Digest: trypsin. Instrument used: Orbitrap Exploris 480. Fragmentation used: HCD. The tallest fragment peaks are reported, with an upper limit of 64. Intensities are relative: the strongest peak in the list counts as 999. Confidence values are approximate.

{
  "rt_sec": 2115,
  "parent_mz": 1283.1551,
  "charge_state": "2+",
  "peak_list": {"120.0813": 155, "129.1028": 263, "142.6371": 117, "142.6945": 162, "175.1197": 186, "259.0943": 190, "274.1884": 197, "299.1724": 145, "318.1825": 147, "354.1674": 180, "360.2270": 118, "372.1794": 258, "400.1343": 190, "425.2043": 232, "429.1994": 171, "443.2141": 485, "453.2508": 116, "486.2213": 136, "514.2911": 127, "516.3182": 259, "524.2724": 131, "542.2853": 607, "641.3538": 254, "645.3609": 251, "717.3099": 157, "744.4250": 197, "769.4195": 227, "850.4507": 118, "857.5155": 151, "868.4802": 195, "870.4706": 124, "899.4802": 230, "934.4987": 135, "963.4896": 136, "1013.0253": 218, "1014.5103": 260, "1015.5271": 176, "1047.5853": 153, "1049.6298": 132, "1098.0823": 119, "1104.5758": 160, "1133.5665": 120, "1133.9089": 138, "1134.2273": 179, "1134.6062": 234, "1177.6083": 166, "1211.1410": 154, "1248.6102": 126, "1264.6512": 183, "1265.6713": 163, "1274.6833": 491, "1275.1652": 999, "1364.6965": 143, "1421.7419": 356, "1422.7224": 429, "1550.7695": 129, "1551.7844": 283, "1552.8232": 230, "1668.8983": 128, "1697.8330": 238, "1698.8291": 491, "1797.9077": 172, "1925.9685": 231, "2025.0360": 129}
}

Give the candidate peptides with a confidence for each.
EEIAVVQVFEGTSELNTSETKVR
Estimated probability: 99%
Competing matches: none found

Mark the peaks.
[(175.1197, "y1"), (274.1884, "y2"), (934.4987, "y8"), (1047.5853, "y9"), (1364.6965, "y12"), (1421.7419, "y13"), (1550.7695, "y14"), (1697.8330, "y15"), (259.0943, "b2"), (372.1794, "b3"), (443.2141, "b4"), (542.2853, "b5"), (641.3538, "b6"), (769.4195, "b7"), (868.4802, "b8"), (354.1674, "b3-H2O"), (425.2043, "b4-H2O"), (524.2724, "b5-H2O"), (514.2911, "a5"), (120.0813, "imm. F")]

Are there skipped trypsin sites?
The number of missed sites is 1: after K21.

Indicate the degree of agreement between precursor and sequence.
The calculated m/z equals 1283.1558; accordingly, the error equals -0.5 ppm.

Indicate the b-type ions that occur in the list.
b2, b3, b4, b5, b6, b7 and b8.